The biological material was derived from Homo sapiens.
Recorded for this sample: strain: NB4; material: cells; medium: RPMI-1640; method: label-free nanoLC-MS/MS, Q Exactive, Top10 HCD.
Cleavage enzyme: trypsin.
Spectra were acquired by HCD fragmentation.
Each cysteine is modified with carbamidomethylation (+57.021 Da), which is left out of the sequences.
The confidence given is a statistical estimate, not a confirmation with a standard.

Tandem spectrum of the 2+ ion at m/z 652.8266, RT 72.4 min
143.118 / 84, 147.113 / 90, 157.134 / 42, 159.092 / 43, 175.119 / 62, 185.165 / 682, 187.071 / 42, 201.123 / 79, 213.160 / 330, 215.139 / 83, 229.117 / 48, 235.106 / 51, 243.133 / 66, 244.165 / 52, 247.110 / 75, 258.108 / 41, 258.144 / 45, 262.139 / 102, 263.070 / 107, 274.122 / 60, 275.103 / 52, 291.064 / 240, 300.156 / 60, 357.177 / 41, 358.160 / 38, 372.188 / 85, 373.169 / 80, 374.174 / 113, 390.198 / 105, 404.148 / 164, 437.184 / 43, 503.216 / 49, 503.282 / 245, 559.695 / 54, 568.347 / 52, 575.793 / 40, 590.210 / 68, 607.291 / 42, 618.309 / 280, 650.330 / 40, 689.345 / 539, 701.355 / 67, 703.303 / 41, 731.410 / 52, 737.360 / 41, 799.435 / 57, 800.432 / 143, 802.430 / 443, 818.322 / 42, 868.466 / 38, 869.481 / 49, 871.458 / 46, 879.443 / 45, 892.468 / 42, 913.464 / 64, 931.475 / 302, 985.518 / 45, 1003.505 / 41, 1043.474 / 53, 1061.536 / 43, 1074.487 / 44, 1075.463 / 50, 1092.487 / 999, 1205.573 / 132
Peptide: VLCELADLQDK as its M+1 isotope - very likely, 90%
Matched intensity: 52%; Protein's organism: Homo sapiens; Residues the ladder does not order: V1-L2
Matched peaks:
143.118 / 84 none, 147.113 / 90 y1, 157.134 / 42 none, 159.092 / 43 none, 175.119 / 62 none, 185.165 / 682 a2, 187.071 / 42 AD internal, 201.123 / 79 DL-28 internal, 213.160 / 330 b2, 215.139 / 83 EL-28 internal, 229.117 / 48 DL internal, 235.106 / 51 none, 243.133 / 66 EL internal, 244.165 / 52 none, 247.110 / 75 none, 258.108 / 41 none, 258.144 / 45 none, 262.139 / 102 y2, 263.070 / 107 none, 274.122 / 60 LC internal, 275.103 / 52 none, 291.064 / 240 none, 300.156 / 60 LAD internal, 357.177 / 41 DLQ internal, 358.160 / 38 none, 372.188 / 85 y3-18, 373.169 / 80 y3-17, 374.174 / 113 none, 390.198 / 105 y3, 404.148 / 164 none, 437.184 / 43 none, 503.216 / 49 none, 503.282 / 245 y4, 559.695 / 54 none, 568.347 / 52 none, 575.793 / 40 none, 590.210 / 68 none, 607.291 / 42 none, 618.309 / 280 y5, 650.330 / 40 none, 689.345 / 539 y6, 701.355 / 67 none, 703.303 / 41 none, 731.410 / 52 none, 737.360 / 41 none, 799.435 / 57 none, 800.432 / 143 none, 802.430 / 443 y7, 818.322 / 42 none, 868.466 / 38 none, 869.481 / 49 none, 871.458 / 46 none, 879.443 / 45 none, 892.468 / 42 none, 913.464 / 64 y8-18, 931.475 / 302 y8, 985.518 / 45 none, 1003.505 / 41 none, 1043.474 / 53 none, 1061.536 / 43 none, 1074.487 / 44 y9-17, 1075.463 / 50 none, 1092.487 / 999 none, 1205.573 / 132 none